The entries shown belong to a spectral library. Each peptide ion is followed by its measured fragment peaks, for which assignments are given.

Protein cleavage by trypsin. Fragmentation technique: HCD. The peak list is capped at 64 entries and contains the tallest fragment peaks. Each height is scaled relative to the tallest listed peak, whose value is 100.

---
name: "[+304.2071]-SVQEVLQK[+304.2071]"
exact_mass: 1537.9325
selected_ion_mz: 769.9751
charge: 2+
mzs: [101.07, 110.07, 173.15, 175.16, 179.17, 228.13, 230.17, 232.18, 233.18, 248.19, 258.11, 305.21, 357.18, 364.25, 374.24, 388.29, 392.25, 451.32, 456.25, 463.32, 473.30, 491.31, 508.34, 532.33, 535.34, 561.37, 562.35, 579.38, 591.38, 619.37, 692.46, 720.42, 748.42, 760.97, 761.46, 791.53, 819.49, 829.48, 847.48, 902.56, 920.57, 932.58, 960.57, 977.60, 1030.62, 1031.61, 1048.63, 1060.63, 1088.63, 1106.64, 1147.71, 1228.70, 1234.73, 1306.77, 1309.78, 1360.79, 1361.78, 1363.79, 1364.80, 1366.80, 1377.81, 1378.81, 1381.82, 1383.82]
intensities: [3, 3, 3, 3, 5, 3, 45, 8, 19, 3, 5, 34, 9, 9, 5, 15, 62, 73, 3, 14, 7, 39, 4, 3, 3, 7, 15, 52, 7, 42, 69, 16, 100, 6, 11, 28, 17, 3, 92, 3, 18, 5, 57, 9, 3, 6, 17, 4, 29, 6, 10, 3, 10, 3, 9, 5, 6, 4, 7, 7, 19, 44, 43, 46]
ion: ["imm Q", null, null, null, null, "int. VQ", null, null, null, null, "int. QE", "tag ion", "int. VQE", "a1", null, null, "b1", "y1", "int. VQEV", "a2", "b2-H2O", "b2", null, null, null, "y2-H2O", "y2-NH3", "y2", "a3", "b3", "y3", "a4", "b4", "precursor-H2O^2", "precursor-NH3^2", "y4", "a5", "b5-H2O", "b5", "y5-H2O", "y5", "a6", "b6", null, "y6-H2O", "y6-NH3", "y6", "a7", "b7", null, "y7", null, null, null, null, null, null, null, null, null, null, null, null, null]
Est. probability: 99%